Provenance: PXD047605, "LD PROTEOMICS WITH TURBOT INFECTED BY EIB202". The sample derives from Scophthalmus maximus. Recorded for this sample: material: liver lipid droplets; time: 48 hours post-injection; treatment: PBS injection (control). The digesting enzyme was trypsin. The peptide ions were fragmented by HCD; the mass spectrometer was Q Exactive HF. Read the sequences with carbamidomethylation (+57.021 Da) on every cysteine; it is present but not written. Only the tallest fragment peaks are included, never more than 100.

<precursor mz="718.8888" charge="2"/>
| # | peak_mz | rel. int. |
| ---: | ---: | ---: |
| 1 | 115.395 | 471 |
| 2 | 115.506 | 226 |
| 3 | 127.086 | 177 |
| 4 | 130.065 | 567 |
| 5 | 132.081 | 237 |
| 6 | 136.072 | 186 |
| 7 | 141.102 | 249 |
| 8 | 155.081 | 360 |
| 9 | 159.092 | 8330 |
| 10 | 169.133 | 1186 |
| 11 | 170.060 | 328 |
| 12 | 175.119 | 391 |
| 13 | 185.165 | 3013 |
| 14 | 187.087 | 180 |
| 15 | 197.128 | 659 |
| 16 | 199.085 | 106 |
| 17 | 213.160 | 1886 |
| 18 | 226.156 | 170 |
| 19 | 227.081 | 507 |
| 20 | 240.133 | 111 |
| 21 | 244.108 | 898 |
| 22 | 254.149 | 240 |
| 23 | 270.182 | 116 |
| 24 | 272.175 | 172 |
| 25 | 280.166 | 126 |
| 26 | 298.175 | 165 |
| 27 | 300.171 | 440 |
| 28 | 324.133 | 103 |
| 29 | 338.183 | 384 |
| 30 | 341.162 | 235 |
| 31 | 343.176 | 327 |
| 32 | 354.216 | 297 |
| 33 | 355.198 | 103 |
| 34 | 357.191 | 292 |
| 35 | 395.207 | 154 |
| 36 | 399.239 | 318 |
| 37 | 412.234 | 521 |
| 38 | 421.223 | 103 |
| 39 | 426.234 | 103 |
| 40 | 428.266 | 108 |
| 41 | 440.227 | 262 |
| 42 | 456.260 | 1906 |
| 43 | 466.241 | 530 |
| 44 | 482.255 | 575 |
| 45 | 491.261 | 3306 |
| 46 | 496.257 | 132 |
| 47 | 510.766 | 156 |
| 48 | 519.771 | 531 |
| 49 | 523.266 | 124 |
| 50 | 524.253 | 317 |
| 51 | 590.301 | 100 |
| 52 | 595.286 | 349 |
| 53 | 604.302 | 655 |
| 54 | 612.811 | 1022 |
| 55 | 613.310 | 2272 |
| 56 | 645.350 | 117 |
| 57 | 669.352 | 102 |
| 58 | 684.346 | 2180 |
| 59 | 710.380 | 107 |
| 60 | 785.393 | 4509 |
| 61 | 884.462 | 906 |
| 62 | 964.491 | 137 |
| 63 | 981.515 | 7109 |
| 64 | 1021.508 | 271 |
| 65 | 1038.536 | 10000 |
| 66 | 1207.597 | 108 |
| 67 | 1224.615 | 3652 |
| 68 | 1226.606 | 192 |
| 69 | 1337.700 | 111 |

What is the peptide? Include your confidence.
VLWGPVTAFQYR (confidence 0.99)

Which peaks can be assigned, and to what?
127.086  internal-GP-CO
155.081  internal-GP
159.092  W immonium
169.133  internal-PV-CO
175.119  y1
185.165  a2
197.128  internal-PV
213.160  b2
244.108  internal-WG
254.149  internal-GPV
272.175  internal-LW-CO
280.166  internal-PVT-H2O
298.175  internal-PVT
300.171  internal-LW
338.183  y2
341.162  internal-WGP
355.198  internal-GPVT
357.191  internal-LWG
399.239  b3
428.266  a4
440.227  internal-WGPV
456.260  b4
466.241  y3
482.255  y8-H2O 2+
491.261  y8 2+
510.766  y9-H2O 2+
519.771  y9 2+
604.302  y10-NH3 2+
612.811  y10 2+
613.310  y4
669.352  y11 2+
684.346  y5
710.380  precursor-NH3 2+
785.393  y6
884.462  y7
964.491  y8-NH3
981.515  y8
1021.508  y9-NH3
1038.536  y9
1207.597  y10-NH3
1224.615  y10
1337.700  y11

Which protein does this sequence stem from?
Flavin-containing monooxygenase (SMAX5B_017607, A0A2U9C3Z0), residues 751 to 762; number of other genes with the same peptide: 2.

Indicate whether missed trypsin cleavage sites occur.
None were missed.

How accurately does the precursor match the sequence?
The mass error is +1.3 ppm, as the calculated m/z is 718.8879.

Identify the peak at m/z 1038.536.
m/z 1038.536, ion y9, the last 9 residues (GPVTAFQYR), charge 1+.